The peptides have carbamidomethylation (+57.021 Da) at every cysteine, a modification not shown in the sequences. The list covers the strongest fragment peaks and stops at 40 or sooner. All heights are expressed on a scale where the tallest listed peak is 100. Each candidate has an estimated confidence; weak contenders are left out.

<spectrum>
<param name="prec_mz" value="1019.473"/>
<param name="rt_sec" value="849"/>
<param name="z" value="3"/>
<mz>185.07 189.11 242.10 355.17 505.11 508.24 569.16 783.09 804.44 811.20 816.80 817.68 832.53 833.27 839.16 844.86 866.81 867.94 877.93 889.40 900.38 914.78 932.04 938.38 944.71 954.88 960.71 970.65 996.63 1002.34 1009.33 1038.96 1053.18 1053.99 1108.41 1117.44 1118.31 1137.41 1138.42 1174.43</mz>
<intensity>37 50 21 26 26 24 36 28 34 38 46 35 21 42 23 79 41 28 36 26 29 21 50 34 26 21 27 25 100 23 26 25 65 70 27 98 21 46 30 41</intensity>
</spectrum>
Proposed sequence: KPNGPGGGSEQQPEKN(+0.98)GAQELQNTTTESTA
Match confidence: 80%
What each peak is: y5 508.24, y18 2+ 960.71, b11 1009.33, b11 2+ 505.11, b12 1137.41, b12 2+ 569.16, b17 2+ 832.53, b19 2+ 932.04, b20 2+ 996.63, b21 2+ 1053.18, b22 2+ 1117.44, b23 2+ 1174.43, b23 3+ 783.09, b24 3+ 816.80, b22-H2O 2+ or b22-NH3 2+ 1108.41, b12 isotope 1138.42

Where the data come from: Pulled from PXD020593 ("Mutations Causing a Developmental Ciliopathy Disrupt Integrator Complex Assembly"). The study's record names Drosophila melanogaster and Homo sapiens. Digestion: trypsin. Data acquired on Orbitrap Fusion. Fragment masses are of low resolution, good to about 0.5 m/z.